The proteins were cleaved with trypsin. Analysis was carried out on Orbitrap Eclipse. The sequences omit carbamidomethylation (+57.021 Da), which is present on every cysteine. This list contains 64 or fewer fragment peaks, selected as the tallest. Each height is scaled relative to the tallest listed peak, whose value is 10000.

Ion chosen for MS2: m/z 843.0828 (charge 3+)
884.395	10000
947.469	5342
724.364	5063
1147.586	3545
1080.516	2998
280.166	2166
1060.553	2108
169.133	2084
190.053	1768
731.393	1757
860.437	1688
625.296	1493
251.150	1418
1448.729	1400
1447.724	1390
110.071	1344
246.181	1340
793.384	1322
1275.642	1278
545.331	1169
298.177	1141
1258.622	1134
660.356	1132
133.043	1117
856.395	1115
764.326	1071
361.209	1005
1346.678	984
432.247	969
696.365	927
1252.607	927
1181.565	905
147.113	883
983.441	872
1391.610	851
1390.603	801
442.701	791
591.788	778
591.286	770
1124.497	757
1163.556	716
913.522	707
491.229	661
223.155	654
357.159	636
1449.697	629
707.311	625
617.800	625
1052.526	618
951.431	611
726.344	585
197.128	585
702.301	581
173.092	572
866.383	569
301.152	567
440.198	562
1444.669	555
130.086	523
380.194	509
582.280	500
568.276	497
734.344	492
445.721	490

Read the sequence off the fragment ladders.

A precursor at m/z 843.0828 with charge 3+ means a neutral mass of 2526.227 Da.

From the C-terminus, the y series, with water plus one proton (19.018) as its origin:
y1 147.113: +128.095 = K
y2 246.181: +99.068 = V
y3 361.209: +115.028 = D
y4 432.247: +71.038 = A
y5 545.331: +113.084 = L/I
y6 660.356: +115.025 = D
y7 731.393: +71.037 = A
y8 860.437: +129.044 = E
y9 947.469: +87.032 = S
y10 1060.553: +113.084 = L/I
y11 1147.586: +87.033 = S
y12 1275.642: +128.056 = Q
y13 1346.678: +71.036 = A
y14 1447.724: +101.046 = T
Final y -> MH+: 1079.51 = a gap, left open

Stepping through the b ions from the N-terminus, beginning from a proton (1.007):
b2 251.150: +250.143 = possibly H + L/I
b3 380.194: +129.044 = E
b5 568.276: +188.082 = possibly S + T
b6 625.296: +57.020 = G
b7 724.364: +99.068 = V
b8 884.395: +160.031 = C(+57.02)
b10 1080.516: +196.121 = possibly P + V
b11 1181.565: +101.049 = T
b12 1252.607: +71.042 = A

Result: [250.143 Da]E[188.082 Da]GVC[196.121 Da]TAQSLSEADLADVK, incomplete where a mass is shown. Leu and Ile weigh the same, so both are written L.

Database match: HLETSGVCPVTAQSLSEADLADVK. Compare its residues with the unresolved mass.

250.143 Da is HL, whose residues add up to 250.143.
188.082 Da is TS, whose residues add up to 188.080.
196.121 Da is PV, whose residues add up to 196.121.
Its calculated mass is 2526.227 Da, and the precursor gives 2526.227.

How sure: almost certain
Peaks accounted for: 147.113 [y1+] | 246.181 [y2+] | 361.209 [y3+] | 432.247 [y4+] | 545.331 [y5+] | 660.356 [y6+] | 731.393 [y7+] | 860.437 [y8+] | 947.469 [y9+] | 1060.553 [y10+] | 1147.586 [y11+] | 1275.642 [y12+] | 1346.678 [y13+] | 1447.724 [y14+] | 251.150 [b2+] | 380.194 [b3+] | 568.276 [b5+] | 625.296 [b6+] | 724.364 [b7+] | 884.395 [b8+] | 442.701 [b8++] | 491.229 [b9++] | 1080.516 [b10+] | 1181.565 [b11+] | 591.286 [b11++] | 1252.607 [b12+] | 734.344 [b14++] | 130.086 [y1-NH3+] | 1258.622 [y12-NH3+] | 866.383 [b8-H2O+] | 1163.556 [b11-H2O+] | 582.280 [b11-H2O++] | 617.800 [b12-H2O++] | 983.441 [b19-NH3++] | 223.155 [a2+] | 696.365 [a7+] | 856.395 [a8+] | 1052.526 [a10+] | 169.133 [int(PV-CO)] | 173.092 [int(TA)] | 197.128 [int(PV)] | 280.166 [int(PVT-H2O)] | 298.177 [int(PVT)] | 301.152 [int(TAQ)] | 357.159 [int(VCP)] | 110.071 [immonium H] | 133.043 [immonium C(cam)] | 591.788 [b11++ iso1] | 1448.729 [y14+ iso1]